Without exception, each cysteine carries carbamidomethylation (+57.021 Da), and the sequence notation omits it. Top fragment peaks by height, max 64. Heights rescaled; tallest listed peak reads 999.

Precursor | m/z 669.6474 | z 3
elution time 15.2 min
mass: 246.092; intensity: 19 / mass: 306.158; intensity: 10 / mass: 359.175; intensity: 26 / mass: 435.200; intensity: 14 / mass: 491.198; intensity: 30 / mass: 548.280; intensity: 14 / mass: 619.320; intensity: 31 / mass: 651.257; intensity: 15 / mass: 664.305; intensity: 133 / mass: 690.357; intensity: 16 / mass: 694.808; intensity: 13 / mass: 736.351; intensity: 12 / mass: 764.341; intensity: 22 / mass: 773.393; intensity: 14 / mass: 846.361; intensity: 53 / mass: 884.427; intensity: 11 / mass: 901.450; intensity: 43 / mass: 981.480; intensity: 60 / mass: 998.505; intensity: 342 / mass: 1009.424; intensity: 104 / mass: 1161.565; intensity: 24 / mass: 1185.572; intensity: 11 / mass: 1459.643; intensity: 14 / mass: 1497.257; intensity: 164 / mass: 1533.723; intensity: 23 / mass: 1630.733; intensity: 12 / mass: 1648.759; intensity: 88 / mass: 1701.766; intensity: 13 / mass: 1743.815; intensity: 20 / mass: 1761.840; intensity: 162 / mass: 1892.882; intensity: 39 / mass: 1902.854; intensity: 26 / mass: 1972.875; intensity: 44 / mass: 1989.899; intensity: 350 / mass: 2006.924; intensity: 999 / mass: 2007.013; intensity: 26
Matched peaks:
306.158,y2+ +MR
435.200,y3+ +E
548.280,y4+ +I
619.320,y5+ +A
690.357,y6+ +A
773.393,y7+ +T(-h2o)
901.450,y8+ +Q
998.505,y9+ +P
1161.565,y10+ +Y
1533.723,y13+ +KDE
1648.759,y14+ +D
1761.840,y15+ +I
1892.882,y16+ +M
246.092,b2+ +NM
359.175,b3+ +I
846.361,b7+
1009.424,b8+ +Y
694.808,b12++
1459.643,b13+ +A
1701.766,b15+ +IE
884.427,y8-NH3+
981.480,y9-NH3+
1630.733,y14-H2O+
1743.815,y15-H2O+
2006.924,parent+
Peptide: NMIDKDEYPQT(-h2o)AAIEMR (confidence 0.90)
Modifications: dehydration on T11
Backbone bonds with an ion: 13 of 16
Source protein: Glutamate decarboxylase (Amuc_0372, B2UN99)
Protein's organism: Akkermansia muciniphila
Residues the ladder does not order: K5-E7, M16-R17

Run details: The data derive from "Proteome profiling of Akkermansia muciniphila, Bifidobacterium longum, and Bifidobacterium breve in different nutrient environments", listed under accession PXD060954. Species sampled: Akkermansia muciniphila ATCC BAA-835. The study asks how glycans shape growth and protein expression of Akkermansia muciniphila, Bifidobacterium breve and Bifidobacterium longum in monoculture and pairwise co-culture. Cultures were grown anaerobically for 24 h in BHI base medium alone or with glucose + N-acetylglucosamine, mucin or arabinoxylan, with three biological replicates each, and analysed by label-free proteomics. Sample details: strain: ATCC BAA-835; treatment: monoculture; medium: BHI base medium; material: cell pellet; time: 24 h. Proteins were proteolysed with trypsin. Acquired on timsTOF Pro.